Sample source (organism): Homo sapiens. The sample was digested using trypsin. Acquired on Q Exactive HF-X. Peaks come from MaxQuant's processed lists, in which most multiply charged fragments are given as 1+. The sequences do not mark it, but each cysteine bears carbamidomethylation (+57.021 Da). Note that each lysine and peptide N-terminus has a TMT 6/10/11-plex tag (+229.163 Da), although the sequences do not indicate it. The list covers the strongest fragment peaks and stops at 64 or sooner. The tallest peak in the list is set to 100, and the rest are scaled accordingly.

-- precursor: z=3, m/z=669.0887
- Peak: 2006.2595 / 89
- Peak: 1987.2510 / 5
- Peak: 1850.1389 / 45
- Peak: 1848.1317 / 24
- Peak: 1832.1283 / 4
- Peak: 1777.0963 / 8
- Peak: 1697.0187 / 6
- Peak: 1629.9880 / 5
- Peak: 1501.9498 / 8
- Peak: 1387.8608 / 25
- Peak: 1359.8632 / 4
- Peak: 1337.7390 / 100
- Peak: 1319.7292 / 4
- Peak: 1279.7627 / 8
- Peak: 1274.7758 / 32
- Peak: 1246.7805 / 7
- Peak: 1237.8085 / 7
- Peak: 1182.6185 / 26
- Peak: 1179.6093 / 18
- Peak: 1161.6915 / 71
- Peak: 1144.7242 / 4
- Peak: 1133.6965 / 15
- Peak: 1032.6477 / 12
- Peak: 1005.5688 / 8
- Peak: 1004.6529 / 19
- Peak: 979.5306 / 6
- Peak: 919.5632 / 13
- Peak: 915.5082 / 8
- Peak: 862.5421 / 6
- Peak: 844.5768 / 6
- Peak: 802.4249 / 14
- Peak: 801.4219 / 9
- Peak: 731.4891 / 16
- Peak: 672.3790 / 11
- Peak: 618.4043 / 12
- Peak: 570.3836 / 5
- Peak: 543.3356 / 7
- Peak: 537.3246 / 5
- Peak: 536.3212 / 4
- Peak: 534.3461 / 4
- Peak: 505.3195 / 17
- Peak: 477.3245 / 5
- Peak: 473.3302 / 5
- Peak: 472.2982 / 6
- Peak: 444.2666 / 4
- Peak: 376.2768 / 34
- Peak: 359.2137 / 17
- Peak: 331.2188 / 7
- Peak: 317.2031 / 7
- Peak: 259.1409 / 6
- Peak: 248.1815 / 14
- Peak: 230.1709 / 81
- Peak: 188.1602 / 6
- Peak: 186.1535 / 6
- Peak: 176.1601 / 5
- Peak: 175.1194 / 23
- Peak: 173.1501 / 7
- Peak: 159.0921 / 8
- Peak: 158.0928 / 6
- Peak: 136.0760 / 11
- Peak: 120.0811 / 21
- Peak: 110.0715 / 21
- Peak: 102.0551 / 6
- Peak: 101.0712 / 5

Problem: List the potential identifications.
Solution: STSKGIEILLEK
Certainty: 99%
Other possibilities: none

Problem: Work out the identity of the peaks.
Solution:
immonium E	102.0551
tag ion	230.1709
b1	317.2031
y1	376.2768
y2	505.3195
y3	618.4043
y4	731.4891
y5	844.5768
b4	862.5421
b5	919.5632
a6	1004.6529
b6	1032.6477
a7	1133.6965
b7	1161.6915
a8	1246.7805
b8	1274.7758
a9	1359.8632
b9	1387.8608
b11	1629.9880

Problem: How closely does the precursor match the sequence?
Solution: Compared with the calculated m/z (669.0886), the error amounts to +0.2 ppm.

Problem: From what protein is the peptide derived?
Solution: Pumilio homolog 3 (PUM3, Q15397), residues 634 to 645.

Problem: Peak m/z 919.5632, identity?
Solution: The m/z 919.5632 peak is b5, meaning the first 5 residues (STSKG), charge 1+.